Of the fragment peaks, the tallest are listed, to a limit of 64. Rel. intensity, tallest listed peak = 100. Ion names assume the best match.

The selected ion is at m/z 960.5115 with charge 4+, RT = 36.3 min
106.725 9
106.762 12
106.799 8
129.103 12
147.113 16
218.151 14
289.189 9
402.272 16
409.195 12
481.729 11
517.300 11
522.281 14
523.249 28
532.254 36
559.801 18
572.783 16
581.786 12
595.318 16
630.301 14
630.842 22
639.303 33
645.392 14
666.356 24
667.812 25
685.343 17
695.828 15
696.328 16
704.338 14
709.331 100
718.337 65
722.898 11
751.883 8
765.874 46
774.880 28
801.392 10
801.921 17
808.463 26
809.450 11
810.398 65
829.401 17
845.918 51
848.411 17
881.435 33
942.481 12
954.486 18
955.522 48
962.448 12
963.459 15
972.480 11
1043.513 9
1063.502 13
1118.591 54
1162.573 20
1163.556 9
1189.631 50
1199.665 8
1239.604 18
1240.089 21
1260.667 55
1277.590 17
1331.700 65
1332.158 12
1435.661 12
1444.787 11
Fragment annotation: 630.30 [y5]; 829.40 [y7]; 942.48 [y8]; 1199.67 [b23++]; 1239.60 [y11-H2O]
Likeliest peptide: ELMTAINAKIPALGYKGGLHTFAPSSEVIAQGPWDR, probability 60%
Neutral mass: 3838.017 Da
Probable second peptide in the scan: RHDIYYNTVDGTLAAAYFYKDLAAK [z=3] - 147.11 [y1]; 218.15 [y2]; 289.19 [y3]; 402.27 [y4]; 409.20 [b3]; 517.30 [y5]; 522.28 [b4]; 645.39 [y6]; 685.34 [b5]; 848.41 [b6]; 955.52 [y8]; 962.45 [b7]; 1063.50 [b8]; 1118.59 [y9]; 1189.63 [y10]; 1260.67 [y11]; 1277.59 [b10]; 1331.70 [y12]; 1435.66 [b12]; 1444.79 [y13]

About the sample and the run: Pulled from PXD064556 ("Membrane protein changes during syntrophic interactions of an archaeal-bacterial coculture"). The study covers Nitratidesulfovibrio vulgaris str. Hildenborough and Methanococcus maripaludis S2. Conditions of this sample: material: whole cells; medium: CCMA medium, anaerobic, 37 °C; time: stationary phase. Digestion was done with trypsin. Fragmentation was carried out by HCD, with Orbitrap Exploris 480 as the instrument.